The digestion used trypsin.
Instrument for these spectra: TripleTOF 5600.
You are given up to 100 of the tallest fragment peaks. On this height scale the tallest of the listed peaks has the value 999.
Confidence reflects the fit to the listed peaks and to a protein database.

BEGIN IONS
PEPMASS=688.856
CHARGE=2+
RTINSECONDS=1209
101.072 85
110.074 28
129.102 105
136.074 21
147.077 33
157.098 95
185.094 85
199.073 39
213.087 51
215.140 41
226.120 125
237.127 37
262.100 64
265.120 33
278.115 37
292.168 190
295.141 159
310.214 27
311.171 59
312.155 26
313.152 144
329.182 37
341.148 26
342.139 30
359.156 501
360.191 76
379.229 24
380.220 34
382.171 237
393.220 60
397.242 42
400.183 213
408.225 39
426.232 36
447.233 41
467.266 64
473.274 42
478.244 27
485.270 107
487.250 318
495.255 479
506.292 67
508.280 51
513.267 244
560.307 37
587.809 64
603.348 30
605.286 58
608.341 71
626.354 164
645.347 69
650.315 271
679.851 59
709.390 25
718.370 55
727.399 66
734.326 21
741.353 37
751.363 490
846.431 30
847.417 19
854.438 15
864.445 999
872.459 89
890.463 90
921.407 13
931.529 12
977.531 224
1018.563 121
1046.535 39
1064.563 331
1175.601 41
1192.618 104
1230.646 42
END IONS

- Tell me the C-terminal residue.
  That is glutamine (Q).

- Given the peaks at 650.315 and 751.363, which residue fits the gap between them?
  The observed gap, 101.048, agrees with the residue mass of threonine (T), 101.048.

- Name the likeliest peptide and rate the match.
  SPQSIITYKPDQ (very high, 99%)

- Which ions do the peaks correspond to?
  101.072: imm(Q), 136.074: imm(Y), 147.077: y1, 157.098: a2, 185.094: b2, 213.087: PD internal, 215.140: IT internal, 226.120: PQ internal, 262.100: y2, 265.120: TY internal, 292.168: YK internal, 295.141: b3-18, 311.171: QSI-18 internal, 313.152: b3, 329.182: QSI internal, 341.148: y3-18, 359.156: y3, 382.171: b4-18, 400.183: b4, 485.270: a5, 487.250: y4, 495.255: b5-18, 513.267: b5, 587.809: y10-18^2+, 608.341: b6-18, 626.354: b6, 645.347: y11^2+, 650.315: y5, 679.851: parent-18^2+, 709.390: b7-18, 727.399: b7, 751.363: y6, 846.431: y7-18, 847.417: y7-17, 864.445: y7, 872.459: b8-18, 890.463: b8, 977.531: y8, 1018.563: b9, 1064.563: y9, 1175.601: y10-17, 1192.618: y10, 1230.646: b11

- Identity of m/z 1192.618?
  You are looking at y10 at m/z 1192.618, which corresponds to the last 10 residues (QSIITYKPDQ), charge 1+.

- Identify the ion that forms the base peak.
  Assignment for m/z 864.445: y7, i.e. the last 7 residues (ITYKPDQ), charge 1+.

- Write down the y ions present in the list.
  y1, y2, y3, y4, y5, y6, y7, y8, y9, y10 and y11.

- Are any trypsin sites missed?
  None.